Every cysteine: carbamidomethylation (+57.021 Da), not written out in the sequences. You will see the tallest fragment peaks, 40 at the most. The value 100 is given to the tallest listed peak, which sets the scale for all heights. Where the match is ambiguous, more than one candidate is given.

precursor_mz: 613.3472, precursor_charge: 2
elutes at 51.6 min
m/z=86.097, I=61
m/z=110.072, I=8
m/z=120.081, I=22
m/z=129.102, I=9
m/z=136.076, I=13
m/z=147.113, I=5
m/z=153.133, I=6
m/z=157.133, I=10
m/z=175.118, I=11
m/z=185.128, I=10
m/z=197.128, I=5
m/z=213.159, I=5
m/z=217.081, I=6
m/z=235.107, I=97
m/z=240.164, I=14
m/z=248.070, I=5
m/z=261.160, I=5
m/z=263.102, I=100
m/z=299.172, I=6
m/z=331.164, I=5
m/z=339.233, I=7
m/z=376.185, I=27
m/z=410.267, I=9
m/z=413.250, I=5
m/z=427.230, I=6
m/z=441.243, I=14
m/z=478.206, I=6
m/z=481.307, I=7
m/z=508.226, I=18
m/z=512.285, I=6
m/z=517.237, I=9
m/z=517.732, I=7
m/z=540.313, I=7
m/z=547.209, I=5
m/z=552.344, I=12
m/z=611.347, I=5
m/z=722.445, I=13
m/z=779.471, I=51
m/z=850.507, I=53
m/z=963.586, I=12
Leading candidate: DFLAGGIAAAVSK(+6.02) - high
Mods: a heavy SILAC label on K13
Mass error: -0.9 ppm
Matched intensity: 77%
Backbone bonds with an ion: 10 of 12
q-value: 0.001
Species: Mus musculus
What each peak is:
263.102  b2
235.107  a2
86.097  imm(L/I)
850.507  y10
779.471  y9
376.185  b3
120.081  imm(F)
240.164  y2
722.445  y8
552.344  y6
963.586  y11
157.133  internal-LA-CO
185.128  internal-LA
410.267  y4
339.233  y3
481.307  y5
299.172  internal-LAGG
153.133  y1
261.160  internal-FL

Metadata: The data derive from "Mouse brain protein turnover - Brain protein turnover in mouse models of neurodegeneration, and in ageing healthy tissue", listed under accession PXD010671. The sample under study is from Mus musculus. Mice fed 13C6-lysine diet for 6-8 days; tissue fractionated, proteins detergent-extracted, SDS-PAGE, 16 gel slices in-gel trypsin digested; nanoLC C18 120 min gradient, Q Exactive Plus DDA HCD; SILAM turnover and label-free quantification in MaxQuant. Experimental condition: medium: heavy lysine (13C6-lysine) diet. Peptides were generated by digestion with trypsin. MS/MS fragmentation: HCD.